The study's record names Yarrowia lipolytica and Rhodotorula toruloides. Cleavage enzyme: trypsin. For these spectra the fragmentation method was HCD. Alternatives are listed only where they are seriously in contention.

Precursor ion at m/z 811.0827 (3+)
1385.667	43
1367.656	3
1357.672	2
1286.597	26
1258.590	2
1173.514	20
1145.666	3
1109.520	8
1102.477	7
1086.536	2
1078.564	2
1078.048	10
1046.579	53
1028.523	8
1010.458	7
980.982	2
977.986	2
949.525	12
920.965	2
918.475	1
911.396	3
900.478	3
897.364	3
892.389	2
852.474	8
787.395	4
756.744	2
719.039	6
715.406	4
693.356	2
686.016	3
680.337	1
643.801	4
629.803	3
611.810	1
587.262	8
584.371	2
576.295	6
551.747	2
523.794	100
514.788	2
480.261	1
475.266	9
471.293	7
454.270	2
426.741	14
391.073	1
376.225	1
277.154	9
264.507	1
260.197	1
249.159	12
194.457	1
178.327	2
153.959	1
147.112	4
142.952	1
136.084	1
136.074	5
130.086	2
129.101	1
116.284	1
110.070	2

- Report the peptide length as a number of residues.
  Its length is 22 residues.

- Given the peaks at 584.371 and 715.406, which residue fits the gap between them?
  A residue mass of 131.040, that of methionine (M), matches the observed gap of 131.035.

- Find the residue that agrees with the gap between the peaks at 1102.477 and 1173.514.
  A residue mass of 71.037, that of alanine (A), matches the observed gap of 71.037.

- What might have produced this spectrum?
  YIVTNSHDGDALVPPHMLPNLK [secure]

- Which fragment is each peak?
  Imm-H = 110.070, y1-18 = 129.101, y1-17 = 130.086, Imm-Y = 136.074, y1 = 147.112, a2 = 249.159, y2 = 260.197, b2 = 277.154, b3 = 376.225, y7^2 = 426.741, y4-17 = 454.270, y4 = 471.293, y8^2 = 475.266, y9^2 = 523.794, b10^2 = 551.747, PPHML internal = 576.295, y5 = 584.371, b11^2 = 587.262, b12^2 = 643.801, y19^3 = 686.016, y6 = 715.406, y20^3 = 719.039, y7 = 852.474, y17^2 = 920.965, y8 = 949.525, y18^2 = 977.986, b18^2 = 980.982, y19^2 = 1028.523, y9 = 1046.579, y20^2 = 1078.048, b20^2 = 1086.536, b10 = 1102.477, b11 = 1173.514, b12 = 1286.597, a13 = 1357.672, b13-18 = 1367.656, b13 = 1385.667